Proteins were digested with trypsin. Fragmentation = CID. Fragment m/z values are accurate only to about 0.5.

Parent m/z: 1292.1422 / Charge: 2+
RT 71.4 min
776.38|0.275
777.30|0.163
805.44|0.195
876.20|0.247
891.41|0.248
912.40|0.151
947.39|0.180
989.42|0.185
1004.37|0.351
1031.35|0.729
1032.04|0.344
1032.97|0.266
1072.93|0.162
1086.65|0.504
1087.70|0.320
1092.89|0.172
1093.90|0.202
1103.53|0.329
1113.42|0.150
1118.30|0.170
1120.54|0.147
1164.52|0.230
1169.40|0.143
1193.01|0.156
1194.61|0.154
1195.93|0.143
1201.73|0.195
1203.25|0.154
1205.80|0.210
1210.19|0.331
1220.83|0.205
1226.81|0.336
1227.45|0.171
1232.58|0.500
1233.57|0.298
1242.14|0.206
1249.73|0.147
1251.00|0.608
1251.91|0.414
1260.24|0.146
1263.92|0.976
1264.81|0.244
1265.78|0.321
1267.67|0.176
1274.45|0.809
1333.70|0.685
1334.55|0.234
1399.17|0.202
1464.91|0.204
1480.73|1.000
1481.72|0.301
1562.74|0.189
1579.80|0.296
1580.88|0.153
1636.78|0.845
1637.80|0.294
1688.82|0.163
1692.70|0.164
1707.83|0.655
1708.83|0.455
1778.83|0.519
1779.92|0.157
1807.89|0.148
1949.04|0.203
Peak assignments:
| m/z | ion |
|---|---|
| 776.38 | y7 |
| 891.41 | y8 +D |
| 1232.58 | y11 +NNL |
| 1333.70 | y12 +T |
| 1480.73 | y13 +F |
| 1579.80 | y14 +V |
| 1636.78 | y15 +G |
| 1707.83 | y16 +A |
| 1778.83 | y17 +A |
| 1949.04 | y19 +GL |
| 1120.54 | y21++ +QY |
| 1164.52 | y22++ +S |
| 805.44 | b8 |
| 947.39 | b10 +AA |
| 1103.53 | b12 +GV |
| 1692.70 | b17 |
| 1807.89 | b18 +D |
| 1004.37 | b11 or y9 |
| 1562.74 | y14-NH3 or b16-NH3 |
| 1334.55 | y12 isotope |
| 1481.72 | y13 isotope |
| 1580.88 | y14 isotope |
| 1637.80 | y15 isotope |
| 1708.83 | y16 isotope |
| 1779.92 | y17 isotope |
Assignment: ANASQYGLAAGVFTNNLDTANTLTR, 0.99
Chemical formula: C110H175N33O39 | Calculated monoisotopic mass: 2582.2725 Da | Precursor mass error: -1.0 ppm | Explained intensity: 45% | Bond coverage: 12 of 24 | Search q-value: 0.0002 | Observed mass: 2582.270 Da | Stretches of unproven order: A1-A3, Q5-Y6, G7-L8, N15-L17, T19-R25